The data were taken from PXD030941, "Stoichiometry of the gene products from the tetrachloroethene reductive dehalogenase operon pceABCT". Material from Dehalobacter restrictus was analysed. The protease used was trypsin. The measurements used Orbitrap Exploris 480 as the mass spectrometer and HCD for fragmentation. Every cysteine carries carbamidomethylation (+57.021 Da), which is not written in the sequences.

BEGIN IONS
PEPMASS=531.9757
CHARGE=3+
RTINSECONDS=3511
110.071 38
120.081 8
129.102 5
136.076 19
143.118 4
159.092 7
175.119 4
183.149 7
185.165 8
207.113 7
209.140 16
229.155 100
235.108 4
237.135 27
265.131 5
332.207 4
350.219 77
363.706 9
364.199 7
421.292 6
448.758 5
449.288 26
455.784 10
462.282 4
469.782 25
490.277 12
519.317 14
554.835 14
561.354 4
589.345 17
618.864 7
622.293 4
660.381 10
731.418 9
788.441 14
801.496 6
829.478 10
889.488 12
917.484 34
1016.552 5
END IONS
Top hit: IVHVPVVGHVAAGEPI
Probability: 99%
Other possibilities: none
Modified residues: none | Elemental formula: C74H120N20O19 | Taxon: Dehalobacter restrictus | Neutral mass: 1592.905 Da | Peptide ends: one end was not made by the enzyme | Order not fixed by the main ion series: I1-H3, P5-G8, A12-G13, P15-I16
Peaks accounted for:
Imm-H: 110.071
a2: 185.165
int. VH-CO: 209.140
y2: 229.155
int. VH: 237.135
b3-H2O: 332.207
b3: 350.219
a4: 421.292
b4: 449.288
b9^2: 469.782
int. PVVGH: 490.277
b10^2: 519.317
b11^2: 554.835
int. PVVGHV: 589.345
b13^2: 618.864
b8: 801.496